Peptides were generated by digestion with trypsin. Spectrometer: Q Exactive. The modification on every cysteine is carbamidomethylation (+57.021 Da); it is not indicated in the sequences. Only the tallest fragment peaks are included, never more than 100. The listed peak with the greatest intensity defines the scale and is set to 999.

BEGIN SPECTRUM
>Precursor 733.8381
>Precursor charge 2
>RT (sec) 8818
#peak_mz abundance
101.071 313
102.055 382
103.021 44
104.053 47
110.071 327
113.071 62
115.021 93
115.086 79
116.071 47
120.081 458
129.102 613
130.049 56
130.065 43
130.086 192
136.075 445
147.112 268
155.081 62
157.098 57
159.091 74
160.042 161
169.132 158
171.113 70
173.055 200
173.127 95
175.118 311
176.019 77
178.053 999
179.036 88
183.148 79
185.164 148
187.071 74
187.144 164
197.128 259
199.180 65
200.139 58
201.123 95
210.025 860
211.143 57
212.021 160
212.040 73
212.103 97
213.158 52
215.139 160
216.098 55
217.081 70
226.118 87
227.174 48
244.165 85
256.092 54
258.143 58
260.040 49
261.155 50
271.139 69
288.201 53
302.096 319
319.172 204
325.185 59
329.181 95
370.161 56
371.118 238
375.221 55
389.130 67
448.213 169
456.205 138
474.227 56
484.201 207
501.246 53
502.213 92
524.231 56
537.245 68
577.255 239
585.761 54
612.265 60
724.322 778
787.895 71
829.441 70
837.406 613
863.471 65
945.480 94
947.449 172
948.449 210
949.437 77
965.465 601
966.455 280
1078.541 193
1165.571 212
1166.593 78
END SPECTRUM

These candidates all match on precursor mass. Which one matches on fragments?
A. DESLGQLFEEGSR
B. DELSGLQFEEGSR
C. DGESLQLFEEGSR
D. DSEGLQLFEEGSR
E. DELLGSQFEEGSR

Option C: DGESLQLFEEGSR. How many b and y ions does each candidate match? 8 for A, 7 for B, 13 for C, 10 for D and 5 for E.

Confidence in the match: 99%
Interpreted peaks:
101.071: Q immonium
102.055: E immonium
120.081: F immonium
173.055: b2+
175.118: y1+
302.096: b3+
319.172: y3+
329.181: int SLQ
371.118: b4-H2O+
389.130: b4+
448.213: y4+
474.227: y8-H2O++
484.201: b5-H2O+
502.213: b5+
577.255: y5+
612.265: b6-H2O+
724.322: y6+
837.406: y7+
947.449: y8-H2O+
965.465: y8+
1078.541: y9+
1165.571: y10+